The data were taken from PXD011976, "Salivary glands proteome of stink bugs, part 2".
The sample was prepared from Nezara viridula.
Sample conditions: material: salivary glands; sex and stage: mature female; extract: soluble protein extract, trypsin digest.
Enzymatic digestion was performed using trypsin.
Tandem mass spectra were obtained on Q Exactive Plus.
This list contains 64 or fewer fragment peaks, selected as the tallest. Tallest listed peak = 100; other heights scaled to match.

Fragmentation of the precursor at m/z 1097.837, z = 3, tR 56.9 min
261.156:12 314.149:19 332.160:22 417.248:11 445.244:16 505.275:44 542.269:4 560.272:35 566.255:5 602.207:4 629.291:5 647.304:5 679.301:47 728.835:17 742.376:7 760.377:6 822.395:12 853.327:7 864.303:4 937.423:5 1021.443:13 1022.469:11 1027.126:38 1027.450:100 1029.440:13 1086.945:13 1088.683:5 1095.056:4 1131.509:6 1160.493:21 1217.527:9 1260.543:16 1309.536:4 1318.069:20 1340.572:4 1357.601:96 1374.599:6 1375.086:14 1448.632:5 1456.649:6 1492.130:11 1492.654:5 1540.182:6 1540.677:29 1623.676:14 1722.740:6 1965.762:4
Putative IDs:
- LVPSFLDSLFDNDEQDVPEGHDSTEPFNK	0.99
Modified residues: none | Formula: C145H211N35O53 | Monoisotopic mass: 3290.4891 Da | Matched intensity: 59% | Bonds covered: 14 of 28 | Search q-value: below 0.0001 | From protein: Uncharacterized protein (NEZAVI_LOCUS11039, A0A9P0MP64) | Protein's organism: Nezara viridula | Measured neutral mass: 3290.489 Da | Order taken from the database: L1-V2, P3-F5, D7-L9, N12-D16, G20-H21, S23-E25, P26-F27, N28-K29
Fragment matches: y2 (261.156); y4 (505.275); y7 (822.395); y8 (937.423); y10 (1131.509); y10++ (566.255); y11 (1260.543); y12 (1357.601); y12++ (679.301); y13 (1456.649); y13++ (728.835); y18++ (1029.440); y19++ (1086.945); y20++ (1160.493); y23++ (1318.069); y24++ (1374.599); y27++ (1540.182); y12-NH3 (1340.572); y23-NH3++ (1309.536); internal PSF-H2O (314.149); internal PSF (332.160); internal PSFL (445.244); internal PSFLD (560.272); internal PSFLDS (647.304)